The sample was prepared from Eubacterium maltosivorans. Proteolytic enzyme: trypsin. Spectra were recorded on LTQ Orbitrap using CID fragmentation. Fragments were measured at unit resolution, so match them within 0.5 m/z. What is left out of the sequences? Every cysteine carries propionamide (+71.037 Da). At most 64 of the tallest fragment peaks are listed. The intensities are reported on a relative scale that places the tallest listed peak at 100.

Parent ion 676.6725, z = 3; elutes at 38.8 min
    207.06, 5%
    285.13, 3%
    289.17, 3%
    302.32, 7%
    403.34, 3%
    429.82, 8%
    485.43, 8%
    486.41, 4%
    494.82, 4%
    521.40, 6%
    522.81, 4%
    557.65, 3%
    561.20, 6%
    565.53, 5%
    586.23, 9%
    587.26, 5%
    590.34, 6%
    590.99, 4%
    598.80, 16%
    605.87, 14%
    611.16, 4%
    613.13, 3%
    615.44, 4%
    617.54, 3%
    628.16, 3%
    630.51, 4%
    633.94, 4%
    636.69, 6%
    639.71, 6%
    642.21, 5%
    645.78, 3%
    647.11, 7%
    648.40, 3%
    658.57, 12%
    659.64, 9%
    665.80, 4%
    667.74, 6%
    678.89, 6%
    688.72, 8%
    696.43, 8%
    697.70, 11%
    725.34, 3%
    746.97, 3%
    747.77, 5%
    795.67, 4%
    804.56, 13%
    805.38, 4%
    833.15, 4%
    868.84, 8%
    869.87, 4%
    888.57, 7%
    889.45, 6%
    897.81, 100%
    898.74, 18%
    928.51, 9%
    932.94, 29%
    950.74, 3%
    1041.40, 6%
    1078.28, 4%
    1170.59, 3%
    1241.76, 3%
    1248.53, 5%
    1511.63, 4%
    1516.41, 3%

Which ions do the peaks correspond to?
630.51 y5 | 429.82 y7(2+) | 565.53 y9(2+) | 647.11 y10(2+) | 697.70 y11(2+) | 746.97 y12(2+) | 804.56 y13(2+) | 868.84 y14(2+) | 897.81 y15(2+) | 598.80 y15(3+) | 1170.59 b10 | 586.23 b10(2+) | 207.06 a2

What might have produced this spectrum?
1) YAGEDVTYRDNNEKLLK, probability 99%

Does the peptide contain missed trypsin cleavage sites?
2 left uncut: after R9 and K14.

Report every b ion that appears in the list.
b10.

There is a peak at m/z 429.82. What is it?
Assignment for m/z 429.82: y7(2+), i.e. the last 7 residues (NNEKLLK), charge 2+.

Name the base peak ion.
The peak at m/z 897.81 is assigned to y15(2+), which represents the last 15 residues (GEDVTYRDNNEKLLK), charge 2+.